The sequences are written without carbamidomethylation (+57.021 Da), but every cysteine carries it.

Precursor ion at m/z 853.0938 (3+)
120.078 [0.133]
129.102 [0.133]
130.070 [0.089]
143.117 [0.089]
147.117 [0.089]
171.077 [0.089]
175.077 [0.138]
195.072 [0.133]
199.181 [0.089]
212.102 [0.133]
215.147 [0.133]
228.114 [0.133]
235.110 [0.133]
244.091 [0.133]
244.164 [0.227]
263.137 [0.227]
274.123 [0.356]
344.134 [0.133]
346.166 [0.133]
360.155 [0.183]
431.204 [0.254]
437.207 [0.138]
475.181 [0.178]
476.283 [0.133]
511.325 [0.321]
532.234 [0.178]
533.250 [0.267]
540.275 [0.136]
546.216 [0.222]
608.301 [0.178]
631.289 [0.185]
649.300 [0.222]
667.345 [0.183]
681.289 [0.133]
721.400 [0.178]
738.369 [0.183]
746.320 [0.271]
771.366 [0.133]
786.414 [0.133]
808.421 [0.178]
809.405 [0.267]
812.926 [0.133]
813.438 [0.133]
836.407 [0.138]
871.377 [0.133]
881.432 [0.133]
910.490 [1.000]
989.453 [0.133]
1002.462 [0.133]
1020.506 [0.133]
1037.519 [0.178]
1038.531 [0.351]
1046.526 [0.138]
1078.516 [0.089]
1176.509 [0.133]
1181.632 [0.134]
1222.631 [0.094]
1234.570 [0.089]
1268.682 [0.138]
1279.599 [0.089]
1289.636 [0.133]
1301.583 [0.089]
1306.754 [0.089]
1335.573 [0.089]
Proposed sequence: VSTEDVDPFDALSGTLPSSQPVAPK (prob. 0.90)
Mods: none; Error: +0.0 ppm; Intensity explained: 30%; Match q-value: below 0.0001
Explained peaks: 244.164: y2; 511.325: y5; 813.438: y8; 910.490: y9; 1181.632: y12; 1268.682: y13; 532.234: b5; 631.289: b6; 746.320: b7; 1176.509: b11; 129.102: y1-H2O; 360.155: internal-DPF; 475.181: internal-DPFD

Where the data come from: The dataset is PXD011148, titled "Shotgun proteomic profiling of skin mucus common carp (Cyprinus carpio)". The biological material was derived from Cyprinus carpio. The sample was digested using trypsin. For these measurements the instrument was TripleTOF 5600.